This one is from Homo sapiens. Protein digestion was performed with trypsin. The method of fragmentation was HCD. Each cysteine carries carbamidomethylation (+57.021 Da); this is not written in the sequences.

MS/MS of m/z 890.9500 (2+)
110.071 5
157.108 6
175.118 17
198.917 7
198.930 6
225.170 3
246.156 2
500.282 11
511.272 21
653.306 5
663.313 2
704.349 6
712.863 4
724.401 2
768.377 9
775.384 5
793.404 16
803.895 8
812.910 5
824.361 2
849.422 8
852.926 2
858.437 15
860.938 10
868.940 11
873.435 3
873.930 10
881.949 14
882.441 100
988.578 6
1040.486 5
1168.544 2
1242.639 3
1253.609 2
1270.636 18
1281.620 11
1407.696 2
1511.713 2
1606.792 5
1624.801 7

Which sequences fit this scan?
RITELQAQNSEHQAR (secure, 99%)

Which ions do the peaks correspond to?
imm(H) 110.071 | y1-H2O 157.108 | y1 175.118 | y2 246.156 | b4 500.282 | y4 511.272 | b12 2+ 704.349 | b6-NH3 724.401 | b13 2+ 768.377 | b14 2+ 803.895 | y14 2+ 812.910 | y7-NH3 824.361 | p-H2O 2+ 881.949 | p-NH3 2+ 882.441 | y9 1040.486 | y10 1168.544 | a11 1242.639 | b11-NH3 1253.609 | b11 1270.636 | y11 1281.620 | b12 1407.696 | y13 1511.713 | b14 1606.792 | y14 1624.801

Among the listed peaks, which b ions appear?
b4, b11, b12, b13 and b14.

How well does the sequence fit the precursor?
The mass error is -6.8 ppm, as the calculated m/z is 890.9561.

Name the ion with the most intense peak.
The peak at m/z 882.441 is p-NH3 2+: the whole peptide after loss of ammonia.

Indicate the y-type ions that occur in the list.
y1, y2, y4, y9, y10, y11, y13 and y14.